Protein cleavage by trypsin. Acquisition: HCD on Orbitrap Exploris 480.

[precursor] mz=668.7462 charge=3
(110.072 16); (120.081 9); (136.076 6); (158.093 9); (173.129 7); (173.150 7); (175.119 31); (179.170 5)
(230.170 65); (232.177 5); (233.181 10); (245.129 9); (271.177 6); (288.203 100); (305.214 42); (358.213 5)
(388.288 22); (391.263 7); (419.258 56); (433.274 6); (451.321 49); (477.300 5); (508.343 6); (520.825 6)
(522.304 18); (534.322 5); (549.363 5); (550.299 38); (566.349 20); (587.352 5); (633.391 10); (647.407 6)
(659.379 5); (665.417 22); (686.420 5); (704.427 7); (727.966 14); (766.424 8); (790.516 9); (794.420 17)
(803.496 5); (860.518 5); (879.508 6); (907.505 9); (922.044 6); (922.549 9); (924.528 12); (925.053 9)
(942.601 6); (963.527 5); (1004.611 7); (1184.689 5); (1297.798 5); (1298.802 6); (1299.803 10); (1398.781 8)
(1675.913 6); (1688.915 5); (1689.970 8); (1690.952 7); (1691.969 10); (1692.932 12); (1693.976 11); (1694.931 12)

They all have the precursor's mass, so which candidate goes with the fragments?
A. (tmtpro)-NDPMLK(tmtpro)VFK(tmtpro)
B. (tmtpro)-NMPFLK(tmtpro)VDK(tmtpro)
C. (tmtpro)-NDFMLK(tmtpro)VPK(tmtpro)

Result: B, (tmtpro)-NMPFLK(tmtpro)VDK(tmtpro). The number of matched b and y ions is 2 for A, 9 for B and 2 for C.

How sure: 99%
Ions assigned: 120.081 (imm. F) | 305.214 (tag ion) | 358.213 (int PFL) | 391.263 (a1) | 419.258 (b1) | 451.321 (y1) | 522.304 (a2) | 549.363 (y4(2+)) | 550.299 (b2) | 566.349 (y2) | 647.407 (y3-H2O) | 665.417 (y3) | 727.966 (y7(2+)) | 766.424 (a4) | 790.516 (int PFLK(tmtpro)) | 794.420 (b4) | 879.508 (a5) | 907.505 (b5) | 1004.611 (int PFLK(tmtpro)VD)